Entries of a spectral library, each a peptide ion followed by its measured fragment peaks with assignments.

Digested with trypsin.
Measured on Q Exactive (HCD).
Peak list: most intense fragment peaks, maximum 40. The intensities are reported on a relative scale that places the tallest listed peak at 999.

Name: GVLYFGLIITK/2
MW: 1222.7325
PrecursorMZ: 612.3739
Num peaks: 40
86.097 999 L/I immonium
102.055 21
120.081 95 F immonium
129.102 564 a2
130.086 44 y1-NH3
136.075 360 Y immonium
147.112 89 y1
157.097 269 b2
199.180 23 internal-LI-CO
205.097 24 internal-FG
215.139 24 internal-IT
225.159 76
227.175 25 internal-LI
230.149 27 y2-H2O
248.160 168 y2
249.159 253 internal-LY-CO
270.180 256 b3
277.154 86 internal-LY
283.143 54 internal-YF-CO
284.196 102 internal-GLI
311.138 33 internal-YF
318.180 120 internal-FGL
361.244 176 y3
368.160 72 internal-YFG
397.280 34 internal-GLII
403.269 60
431.264 105 internal-FGLI
453.249 51
474.328 69 y4
481.243 67 internal-LYFG
544.348 31
549.305 21
566.333 40
587.410 21 y5
594.328 68
644.432 176 y6
707.411 30
791.501 295 y7
954.564 169 y8
1067.648 45 y9
Conf.: 99%

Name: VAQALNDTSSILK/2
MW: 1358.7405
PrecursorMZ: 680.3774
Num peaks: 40
101.071 999 Q immonium
110.071 119
120.081 150
129.102 234 y1-H2O
130.086 147 y1-NH3
136.075 79
143.118 442 a2
147.113 310 y1
155.081 114
157.133 70 internal-AL-CO
171.112 551 b2
172.108 167 internal-AQ-CO
173.128 88 internal-SI-CO
175.119 69
183.076 118
183.112 105 internal-SI-H2O
185.128 91 internal-AL
188.139 93
200.103 508 internal-AQ
201.123 118 internal-SI
219.149 89
260.196 270 y2
271.139 289 internal-AQA
284.196 76
299.135 99
299.171 692 b3
313.186 89 internal-QAL
370.208 268 b4
373.280 69 y3
460.312 127 y4
547.344 150 y5
586.318 375 y11-H2O^2
648.391 300 y6
763.418 213 y7
819.444 84
877.461 607 y8
990.545 496 y9
1061.581 596 y10
1172.606 102 y11-NH3
1189.646 93 y11
Conf.: 99%

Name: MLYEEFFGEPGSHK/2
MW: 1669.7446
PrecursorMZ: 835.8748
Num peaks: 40
120.081 162 F immonium
129.102 173 y1-H2O
130.086 69 y1-NH3
136.075 551 Y immonium
147.113 117 y1
172.115 174
173.128 67
175.119 111
187.144 75
199.144 77
201.123 80
215.139 81
217.137 788 a2
245.131 434 b2
249.159 115 internal-LY-CO
259.092 81 internal-EE
265.118 168 internal-YE-CO
266.161 81 y2-H2O
277.117 58 internal-EF
277.154 82 internal-LY
284.171 161 y2
293.113 322 internal-YE
351.177 67
371.203 58 y3
379.172 121 internal-PGSH
397.182 109
408.194 150 b3
422.155 203 internal-YEE
507.267 139 y5-H2O
525.277 999 y5
636.308 65 y6-H2O
711.340 304 y7
858.408 274 y8
884.461 61
1005.477 249 y9
1065.675 188
1134.521 184 y10
1263.562 138 y11
1426.625 111 y12
1427.627 123 y12 13C
Conf.: 90%

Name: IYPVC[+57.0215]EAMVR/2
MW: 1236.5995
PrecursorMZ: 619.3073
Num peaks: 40
86.097 579 L/I immonium
91.927 29
106.829 43
110.071 31
120.081 79
129.102 53
133.043 49 C(cam) immonium
136.076 999 Y immonium
147.112 33
158.092 32 y1-NH3
169.133 950 internal-PV-CO
173.128 42
175.119 194 y1
197.128 381 internal-PV
201.123 29
228.134 25
233.128 27 internal-YP-CO
235.144 33
249.159 689 a2
261.123 28 internal-YP
274.187 39 y2
277.154 155 b2
357.158 82 internal-PVC[+57.0215]
361.117 55 internal-C[+57.0215]EA
383.172 65 y6^2
405.227 46 y3
432.707 29 y7^2
476.264 157 y4
481.233 582 y8^2
486.202 41 internal-PVC[+57.0215]E
557.237 43 internal-PVC[+57.0215]EA
562.764 70 y9^2
605.306 173 y5
688.277 35 internal-PVC[+57.0215]EAM
732.379 29
748.317 24 y6-NH3
765.336 965 y6
864.405 340 y7
944.431 29 y8-NH3
961.458 963 y8
Conf.: 99%

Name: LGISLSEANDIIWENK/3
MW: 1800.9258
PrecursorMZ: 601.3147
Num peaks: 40
129.102 446 y1-H2O
130.065 207
130.086 123 y1-NH3
136.076 370
143.118 141 a2
147.113 212 y1
159.091 365 W immonium
171.113 158 b2
173.128 227 internal-IS-CO
175.119 197
187.144 216
199.180 173
201.123 390 internal-IS
207.113 119
215.139 113
217.081 187 internal-SE
226.118 222
229.118 127 internal-DI
230.077 129 internal-ND
235.108 131
240.134 109 internal-GIS-H2O
244.129 132 y2-NH3
258.144 164 internal-GIS
261.155 798 y2
272.175 117 internal-IW-CO
300.170 200 internal-IW
301.114 162 internal-AND
316.128 136 internal-WE
353.218 398 b4-H2O
371.228 217 b4
372.187 406 y3-H2O
390.197 394 y3
517.188 151
529.345 256
559.249 116 y4-NH3
576.277 999 y4
689.361 979 y5
736.422 126
802.446 141 y6
1000.492 358 b10
Conf.: 95%